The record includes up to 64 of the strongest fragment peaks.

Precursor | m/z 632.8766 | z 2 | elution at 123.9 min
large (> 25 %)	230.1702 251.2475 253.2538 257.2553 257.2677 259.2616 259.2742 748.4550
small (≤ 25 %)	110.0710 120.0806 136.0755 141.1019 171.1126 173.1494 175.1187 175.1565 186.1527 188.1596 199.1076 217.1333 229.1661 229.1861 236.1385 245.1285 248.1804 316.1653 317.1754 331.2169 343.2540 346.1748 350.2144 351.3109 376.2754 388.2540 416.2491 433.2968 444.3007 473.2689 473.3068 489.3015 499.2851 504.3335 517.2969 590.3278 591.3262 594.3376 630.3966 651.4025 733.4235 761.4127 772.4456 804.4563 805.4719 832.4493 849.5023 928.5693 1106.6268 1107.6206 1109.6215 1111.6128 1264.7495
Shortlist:
#1 [+229.1629]-WTPFAGK[+229.1629] | secure
Mods: a TMT 6/10/11-plex tag on the N-terminus and a TMT 6/10/11-plex tag on K7; Mass error: +0.4 ppm; Explained intensity: 38%; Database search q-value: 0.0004; Protein: Multifunctional protein CAD (MGAL_10B027327, A0A8B6FPV1); Position in protein: 1016-1022; Observed mass: 1263.739 Da
Assignments:
imm(F)	120.0806
whole tag	230.1702
internal PFA	316.1653
internal TPF	346.1748
y1	376.2754
a1	388.2540
b1	416.2491
y2	433.2968
a2	489.3015
b2-18	499.2851
y3	504.3335
b2	517.2969
y4	651.4025
a4	733.4235
y5	748.4550
b4	761.4127
a5	804.4563
b5	832.4493
y6	849.5023
parent	1264.7495

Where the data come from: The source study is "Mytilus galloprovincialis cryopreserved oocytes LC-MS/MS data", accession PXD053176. This one is from Mytilus galloprovincialis. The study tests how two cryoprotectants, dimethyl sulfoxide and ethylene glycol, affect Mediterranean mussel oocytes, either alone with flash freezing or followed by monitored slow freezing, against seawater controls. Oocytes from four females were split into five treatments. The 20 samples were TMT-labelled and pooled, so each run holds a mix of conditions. Sample details: material: oocytes; multiplexed conditions: seawater control, DMSO 1.5 M, ethylene glycol 1.5 M, each cryoprotectant with flash freezing or monitored slow freezing; fraction: 8. The protease used was trypsin. Acquisition instrument: LTQ Orbitrap Elite.